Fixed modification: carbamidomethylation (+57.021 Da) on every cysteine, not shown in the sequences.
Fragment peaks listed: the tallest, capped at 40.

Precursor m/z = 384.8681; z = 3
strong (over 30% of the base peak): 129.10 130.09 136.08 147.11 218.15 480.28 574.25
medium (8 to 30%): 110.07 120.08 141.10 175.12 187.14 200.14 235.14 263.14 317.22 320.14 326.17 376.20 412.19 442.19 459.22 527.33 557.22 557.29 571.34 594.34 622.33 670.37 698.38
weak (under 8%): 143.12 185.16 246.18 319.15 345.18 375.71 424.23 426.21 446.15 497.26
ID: KTDNDVYVAK (firm)
Modified residues: none; Theoretical neutral mass: 1151.5823 Da; Precursor mass error: +0.2 ppm; Intensity explained: 67%; Cleavages seen: 7 of 9; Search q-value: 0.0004; Species: Dehalobacter restrictus
Peak identities: y1-H2O at 129.10; y1-NH3 at 130.09; imm Y at 136.08; y1 at 147.11; y2-H2O at 200.14; y2 at 218.15; internal VY-CO at 235.14; internal VY at 263.14; y3 at 317.22; b3 at 345.18; b4-NH3 at 442.19; internal TDND at 446.15; b4 at 459.22; y4 at 480.28; b5-NH3 at 557.22; b5 at 574.25

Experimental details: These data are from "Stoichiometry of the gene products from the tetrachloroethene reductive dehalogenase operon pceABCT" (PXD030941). The biological source of the sample is Dehalobacter restrictus. Proteolytic enzyme: trypsin. Setup: Orbitrap Exploris 480, HCD.